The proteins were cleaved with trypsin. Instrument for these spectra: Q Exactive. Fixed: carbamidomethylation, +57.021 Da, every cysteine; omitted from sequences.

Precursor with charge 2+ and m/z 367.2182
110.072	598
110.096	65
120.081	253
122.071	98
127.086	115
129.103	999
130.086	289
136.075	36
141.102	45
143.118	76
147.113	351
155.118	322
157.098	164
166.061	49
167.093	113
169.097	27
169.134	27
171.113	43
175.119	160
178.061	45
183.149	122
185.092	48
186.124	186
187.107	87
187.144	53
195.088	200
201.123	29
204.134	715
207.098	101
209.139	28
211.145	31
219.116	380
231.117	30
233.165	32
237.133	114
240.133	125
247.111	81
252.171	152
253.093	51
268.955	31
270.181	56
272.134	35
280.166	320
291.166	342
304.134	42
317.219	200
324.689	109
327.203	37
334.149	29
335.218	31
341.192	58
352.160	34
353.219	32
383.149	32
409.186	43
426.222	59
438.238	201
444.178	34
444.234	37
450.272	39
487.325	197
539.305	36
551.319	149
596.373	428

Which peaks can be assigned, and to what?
{"147.113": "y1 +K", "204.134": "y2 +G", "317.219": "y3 +I", "487.325": "y5 +GL", "247.111": "b2 +M(ox)V", "304.134": "b3 +G", "129.103": "y1-H2O", "130.086": "y1-NH3", "186.124": "y2-H2O", "187.107": "y2-NH3", "240.133": "b3-CH4SO", "353.219": "b4-CH4SO", "219.116": "a2", "335.218": "prec-CH4SO++", "270.181": "internal-VGL"}

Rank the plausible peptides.
M(ox)VGLIGK
How sure: 0.99

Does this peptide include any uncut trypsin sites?
No site was missed.

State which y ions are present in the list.
y1, y2, y3 and y5.